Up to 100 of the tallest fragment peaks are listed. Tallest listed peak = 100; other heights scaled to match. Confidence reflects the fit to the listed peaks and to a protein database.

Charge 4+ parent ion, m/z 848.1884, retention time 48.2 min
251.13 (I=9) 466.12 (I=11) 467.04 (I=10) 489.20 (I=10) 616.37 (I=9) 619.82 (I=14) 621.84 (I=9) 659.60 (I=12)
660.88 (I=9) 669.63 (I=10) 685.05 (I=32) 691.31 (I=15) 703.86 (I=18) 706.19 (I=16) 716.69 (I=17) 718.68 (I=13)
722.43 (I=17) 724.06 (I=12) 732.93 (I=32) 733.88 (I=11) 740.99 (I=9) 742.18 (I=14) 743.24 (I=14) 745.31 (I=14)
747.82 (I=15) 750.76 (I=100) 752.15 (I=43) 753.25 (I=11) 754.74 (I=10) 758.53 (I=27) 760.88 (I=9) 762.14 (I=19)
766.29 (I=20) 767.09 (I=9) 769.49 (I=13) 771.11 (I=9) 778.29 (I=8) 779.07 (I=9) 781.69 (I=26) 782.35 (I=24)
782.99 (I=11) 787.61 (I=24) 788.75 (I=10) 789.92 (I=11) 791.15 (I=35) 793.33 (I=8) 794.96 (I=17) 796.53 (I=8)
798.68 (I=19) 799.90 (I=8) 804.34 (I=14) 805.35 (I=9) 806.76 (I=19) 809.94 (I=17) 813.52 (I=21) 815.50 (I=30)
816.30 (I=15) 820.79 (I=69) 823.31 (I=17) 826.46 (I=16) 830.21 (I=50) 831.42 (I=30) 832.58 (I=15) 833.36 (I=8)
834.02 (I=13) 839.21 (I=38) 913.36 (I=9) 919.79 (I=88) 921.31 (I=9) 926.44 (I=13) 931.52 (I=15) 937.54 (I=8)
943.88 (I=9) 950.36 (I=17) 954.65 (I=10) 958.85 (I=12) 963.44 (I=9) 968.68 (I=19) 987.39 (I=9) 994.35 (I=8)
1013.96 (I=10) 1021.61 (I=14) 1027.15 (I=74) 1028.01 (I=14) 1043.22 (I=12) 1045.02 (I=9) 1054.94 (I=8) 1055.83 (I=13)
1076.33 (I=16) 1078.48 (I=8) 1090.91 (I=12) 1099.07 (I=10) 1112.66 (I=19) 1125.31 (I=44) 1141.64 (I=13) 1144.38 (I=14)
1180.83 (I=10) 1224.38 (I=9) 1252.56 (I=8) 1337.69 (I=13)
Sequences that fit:
#1 VTGTQFPEAPLPVPCNPNDVSHGYVTVKPGIR (80%)
Neutral mass: 3388.724 Da
Explained peaks: {"616.37": "b6-H2O", "669.63": "y6 or b13 2+", "685.05": "y19 3+", "750.76": "y21 3+", "820.79": "y23 3+", "826.46": "b16 2+", "919.79": "y26 3+", "931.52": "b9", "1027.15": "y19 2+", "1125.31": "y21 2+", "1141.64": "b11", "1337.69": "b13"}

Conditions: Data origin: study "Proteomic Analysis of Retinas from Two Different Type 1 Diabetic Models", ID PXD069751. Organism of origin: Mus musculus. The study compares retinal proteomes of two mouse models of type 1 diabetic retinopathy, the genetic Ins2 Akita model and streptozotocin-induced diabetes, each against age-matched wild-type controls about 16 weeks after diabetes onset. The sample: material: retina. Protease for the digest: trypsin. Instrument used: Orbitrap Eclipse. Fragmentation used: CID. Expect fragment mass errors of up to 0.5 m/z.